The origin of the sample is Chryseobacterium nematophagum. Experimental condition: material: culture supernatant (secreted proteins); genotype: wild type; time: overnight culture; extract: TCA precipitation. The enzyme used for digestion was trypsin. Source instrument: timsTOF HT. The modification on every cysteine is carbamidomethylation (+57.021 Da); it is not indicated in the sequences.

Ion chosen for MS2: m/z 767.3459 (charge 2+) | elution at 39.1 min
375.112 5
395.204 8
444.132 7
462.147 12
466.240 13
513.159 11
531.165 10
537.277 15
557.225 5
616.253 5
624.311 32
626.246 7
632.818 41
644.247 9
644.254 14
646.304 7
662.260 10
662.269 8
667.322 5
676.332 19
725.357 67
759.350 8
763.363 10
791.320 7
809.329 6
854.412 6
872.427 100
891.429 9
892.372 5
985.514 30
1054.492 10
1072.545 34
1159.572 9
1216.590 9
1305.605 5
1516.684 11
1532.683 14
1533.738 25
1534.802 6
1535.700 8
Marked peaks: b4+ = 375.112, y3+ = 395.204, b5-H2O+ = 444.132, b5+ = 462.147, y4+ = 466.240, b6-H2O+ = 531.165, y5+ = 537.277, y6+ = 624.311, b7-H2O+ = 644.254, b7+ = 662.260, y7+ = 725.357, b8-H2O+ = 791.320, b8+ = 809.329, y8-H2O+ = 854.412, y8+ = 872.427, b9-H2O+ = 892.372, y9+ = 985.514, y10+ = 1072.545, y11+ = 1159.572, y12+ = 1216.590
Call: DSDGSSLFTSAAGYR
Confidence in the match: 99%
Modifications: none | Chemical formula: C64H96N18O26 | Calculated monoisotopic mass: 1532.6743 Da | Error: +1.9 ppm | Share of listed intensity explained: 64% | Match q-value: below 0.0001 | Neutral mass: 1532.677 Da | Stretches of unproven order: D1-D3, G13-R15